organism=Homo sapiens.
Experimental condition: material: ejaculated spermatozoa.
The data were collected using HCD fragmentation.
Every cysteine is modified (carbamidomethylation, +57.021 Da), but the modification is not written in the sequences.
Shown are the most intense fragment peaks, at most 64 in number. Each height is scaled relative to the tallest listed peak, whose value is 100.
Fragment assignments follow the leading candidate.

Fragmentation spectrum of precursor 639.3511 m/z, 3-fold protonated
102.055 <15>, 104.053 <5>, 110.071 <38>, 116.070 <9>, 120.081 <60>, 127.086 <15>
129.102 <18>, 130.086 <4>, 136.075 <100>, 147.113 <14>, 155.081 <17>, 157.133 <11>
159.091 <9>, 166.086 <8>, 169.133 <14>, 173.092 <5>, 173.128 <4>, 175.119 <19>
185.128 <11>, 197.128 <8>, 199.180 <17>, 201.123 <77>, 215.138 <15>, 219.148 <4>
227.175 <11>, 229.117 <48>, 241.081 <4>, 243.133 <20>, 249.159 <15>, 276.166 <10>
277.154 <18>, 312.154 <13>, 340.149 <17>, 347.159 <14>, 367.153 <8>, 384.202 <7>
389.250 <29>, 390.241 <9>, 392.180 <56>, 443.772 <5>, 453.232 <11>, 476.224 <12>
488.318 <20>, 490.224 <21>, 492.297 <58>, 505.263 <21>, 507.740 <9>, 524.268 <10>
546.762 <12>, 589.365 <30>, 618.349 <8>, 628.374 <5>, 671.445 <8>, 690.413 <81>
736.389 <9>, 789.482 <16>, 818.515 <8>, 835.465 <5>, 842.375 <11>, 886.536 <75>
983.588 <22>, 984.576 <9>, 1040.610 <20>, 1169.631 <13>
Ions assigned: 175.119 is y1 +R, 276.166 is y2 +T, 389.250 is y3 +L, 488.318 is y4 +V, 589.365 is y5 +T, 690.413 is y6 +T, 789.482 is y7 +V, 886.536 is y8 +P, 443.772 is y8++, 983.588 is y9 +P, 492.297 is y9++, 1040.610 is y10 +G, 229.117 is b2 +DL, 392.180 is b3 +Y, 505.263 is b4 +L, 618.349 is b5 +L, 835.465 is y15-H2O++, 201.123 is a2, 127.086 is int(GP-CO), 155.081 is int(GP), 169.133 is int(PV-CO), 197.128 is int(PV), 199.180 is int(LL-CO), 215.138 is int(LT), 227.175 is int(LL), 243.133 is int(LE), 249.159 is int(LY-CO), 277.154 is int(LY), 390.241 is int(LYL), 102.055 is immonium E, 136.075 is immonium Y
Best match: DLYLLEEGPPVTTVLTR
Conf.: 99%
Theoretical neutral mass: 1915.0302 Da | Precursor mass error: +0.6 ppm | Share of listed intensity explained: 68% | Bonds covered: 14 of 16 | Source protein: Pyruvate dehydrogenase E1 component subunit alpha, testis-specific form, mitochondrial (PDHA2, P29803) | Position in protein: 40-56 | Species: Homo sapiens | Neutral mass: 1915.031 Da